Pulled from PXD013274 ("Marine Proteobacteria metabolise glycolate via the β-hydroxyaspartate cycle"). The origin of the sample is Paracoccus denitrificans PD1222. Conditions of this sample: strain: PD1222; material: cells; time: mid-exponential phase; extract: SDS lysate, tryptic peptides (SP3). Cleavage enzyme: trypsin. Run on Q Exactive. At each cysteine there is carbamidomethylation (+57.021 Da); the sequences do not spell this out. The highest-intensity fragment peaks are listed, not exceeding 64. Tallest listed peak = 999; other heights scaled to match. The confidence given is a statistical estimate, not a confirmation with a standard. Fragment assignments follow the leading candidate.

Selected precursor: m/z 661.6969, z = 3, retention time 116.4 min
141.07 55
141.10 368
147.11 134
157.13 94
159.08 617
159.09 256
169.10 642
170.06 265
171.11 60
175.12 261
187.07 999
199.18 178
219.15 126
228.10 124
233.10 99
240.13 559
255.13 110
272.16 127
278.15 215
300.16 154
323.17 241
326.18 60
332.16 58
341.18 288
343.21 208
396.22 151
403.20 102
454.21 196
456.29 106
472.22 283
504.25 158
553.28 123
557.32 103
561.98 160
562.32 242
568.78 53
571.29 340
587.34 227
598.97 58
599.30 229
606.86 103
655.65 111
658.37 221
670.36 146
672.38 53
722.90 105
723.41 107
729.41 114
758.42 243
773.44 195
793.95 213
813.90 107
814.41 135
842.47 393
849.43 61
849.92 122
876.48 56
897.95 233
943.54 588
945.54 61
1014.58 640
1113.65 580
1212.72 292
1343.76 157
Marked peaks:
- 147.11: y1
- 278.15: y2
- 504.25: y4
- 773.44: y6
- 943.54: y8
- 1014.58: y9
- 1113.65: y10
- 557.32: y10++
- 1212.72: y11
- 606.86: y11++
- 1343.76: y12
- 672.38: y12++
- 722.90: y13++
- 758.42: y14++
- 793.95: y15++
- 842.47: y16++
- 561.98: y16+++
- 187.07: b2
- 300.16: b3
- 159.08: a2
- 272.16: a3
- 141.10: PA-CO internal
- 169.10: PA internal
- 171.11: VA internal
- 233.10: TM internal
- 240.13: PAA internal
- 332.16: TMV internal
- 341.18: PAAT internal
- 403.20: ATMV internal
- 472.22: PAATM internal
- 571.29: PAATMV internal
- 562.32: y16+++ 13C
- 723.41: y13++ 13C
Match: DALPAATMVVAGLIRPEMK (near certain)
Mods: none | Formula: C87H151N23O25S2 | Share of listed intensity explained: 68% | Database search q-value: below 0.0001 | Organism: Paracoccus denitrificans | Neutral mass: 1982.069 Da | Order taken from the database: D1-A2, G12-L13, I14-R15, P16-E17